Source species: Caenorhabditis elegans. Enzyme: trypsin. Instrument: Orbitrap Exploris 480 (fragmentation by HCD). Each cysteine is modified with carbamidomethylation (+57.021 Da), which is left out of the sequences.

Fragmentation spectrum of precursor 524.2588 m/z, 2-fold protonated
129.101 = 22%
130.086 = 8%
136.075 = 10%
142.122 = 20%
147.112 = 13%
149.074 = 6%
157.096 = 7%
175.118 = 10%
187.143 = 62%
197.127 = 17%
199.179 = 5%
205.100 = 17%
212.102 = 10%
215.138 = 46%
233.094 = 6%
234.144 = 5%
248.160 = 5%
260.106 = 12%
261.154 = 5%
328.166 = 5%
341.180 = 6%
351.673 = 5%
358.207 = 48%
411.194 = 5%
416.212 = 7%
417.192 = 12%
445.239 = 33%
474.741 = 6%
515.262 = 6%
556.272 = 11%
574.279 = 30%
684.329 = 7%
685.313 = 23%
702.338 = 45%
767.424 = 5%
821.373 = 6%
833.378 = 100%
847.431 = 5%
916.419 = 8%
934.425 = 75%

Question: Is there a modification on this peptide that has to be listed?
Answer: No, there is none to report.

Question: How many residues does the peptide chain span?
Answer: 9 residues in total.

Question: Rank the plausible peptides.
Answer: ITMQESPNK (firm)

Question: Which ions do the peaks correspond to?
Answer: y1-18 at 129.101 | y1-17 at 130.086 | y1 at 147.112 | a2 at 187.143 | b2-18 at 197.127 | int(TM-28) at 205.100 | int(PN) at 212.102 | b2 at 215.138 | int(TM) at 233.094 | int(MQ) at 260.106 | y2 at 261.154 | b3-18 at 328.166 | y3-17 at 341.180 | y6(2+) at 351.673 | y3 at 358.207 | y7(2+) at 417.192 | y4 at 445.239 | y5-18 at 556.272 | y5 at 574.279 | y6-18 at 684.329 | y6-17 at 685.313 | y6 at 702.338 | y7 at 833.378 | y8-18 at 916.419 | y8 at 934.425

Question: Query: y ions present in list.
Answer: y1, y2, y3, y4, y5, y6, y7 and y8.